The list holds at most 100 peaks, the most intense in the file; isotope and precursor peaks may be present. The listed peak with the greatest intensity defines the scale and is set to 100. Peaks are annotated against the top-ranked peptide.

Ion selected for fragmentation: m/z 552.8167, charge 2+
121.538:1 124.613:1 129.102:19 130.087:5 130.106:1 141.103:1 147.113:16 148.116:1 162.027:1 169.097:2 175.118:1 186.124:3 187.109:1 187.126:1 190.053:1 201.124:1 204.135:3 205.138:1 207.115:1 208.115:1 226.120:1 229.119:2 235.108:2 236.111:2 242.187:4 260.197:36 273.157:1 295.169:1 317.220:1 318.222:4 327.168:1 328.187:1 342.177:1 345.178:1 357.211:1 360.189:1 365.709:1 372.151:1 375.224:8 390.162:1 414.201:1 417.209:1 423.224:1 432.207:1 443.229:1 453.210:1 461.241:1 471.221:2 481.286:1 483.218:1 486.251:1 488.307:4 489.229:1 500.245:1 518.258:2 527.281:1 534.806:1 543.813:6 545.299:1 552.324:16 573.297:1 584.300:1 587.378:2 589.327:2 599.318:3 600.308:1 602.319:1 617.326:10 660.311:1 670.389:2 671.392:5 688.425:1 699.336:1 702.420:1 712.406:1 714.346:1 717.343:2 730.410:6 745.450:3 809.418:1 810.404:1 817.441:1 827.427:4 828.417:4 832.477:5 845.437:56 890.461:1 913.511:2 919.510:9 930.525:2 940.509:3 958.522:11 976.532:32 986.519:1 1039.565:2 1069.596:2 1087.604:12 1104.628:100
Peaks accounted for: 147.11 is y(1) +K, 260.20 is y(2) +L, 375.22 is y(3) +D, 488.31 is y(4) +I, 587.38 is y(5) +V, 688.43 is y(6) +T, 745.45 is y(7) +G, 832.48 is y(8) +S, 919.51 is y(9) +S, 976.53 is y(10) +G, 186.12 is b(2) +KG, 273.16 is b(3) +S, 360.19 is b(4) +S, 417.21 is b(5) +G, 518.26 is b(6) +T, 617.33 is b(7) +V, 730.41 is b(8) +I, 365.71 is b(8)(2+), 845.44 is b(9) +D, 423.22 is b(9)(2+), 958.52 is b(10) +L, 129.10 is y(1)-H2O, 130.09 is y(1)-NH3, 242.19 is y(2)-H2O, 357.21 is y(3)-H2O, 671.39 is y(6)-NH3, 169.10 is b(2)-NH3, 342.18 is b(4)-H2O, 500.25 is b(6)-H2O, 599.32 is b(7)-H2O, 712.41 is b(8)-H2O, 827.43 is b(9)-H2O, 828.42 is b(9)-NH3, 940.51 is b(10)-H2O, 589.33 is a(7), 702.42 is a(8), 817.44 is a(9), 930.53 is a(10), 543.81 is precursor-H2O(2+), 1104.63 is precursor, 201.12 is int TV, 229.12 is int ID, 328.19 is int VID, 345.18 is int SGTV, 130.11 is y(1)-H2O M+1, 148.12 is y(1) M+1, 187.13 is b(2) M+1
Sequences that fit:
1. KGSSGTVIDLK - 0.99
Mods: none
Chemical formula: C47H85N13O17
Calculated monoisotopic mass: 1103.6186 Da
Precursor error: +0.2 ppm
Explained intensity: 84%
Bond coverage: 10 of 10
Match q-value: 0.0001
Protein match: Piwi-like protein Siwi (LOC113497222, A0A7E5VWI4)
Protein positions: 148-158
Organism: Trichoplusia ni
Neutral mass: 1103.619 Da

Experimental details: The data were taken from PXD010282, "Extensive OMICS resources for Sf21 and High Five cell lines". The study covers Spodoptera frugiperda and Trichoplusia ni. Conditions of this sample: strain: High Five; material: cells; extract: tryptic peptides, high pH reversed-phase prefractionated; method: MaxQuant Andromeda peak list, HCD FTMS. Cleaved with trypsin. These are deconvoluted peaks, so an ion of higher charge, the precursor included, can appear at its 1+ m/z.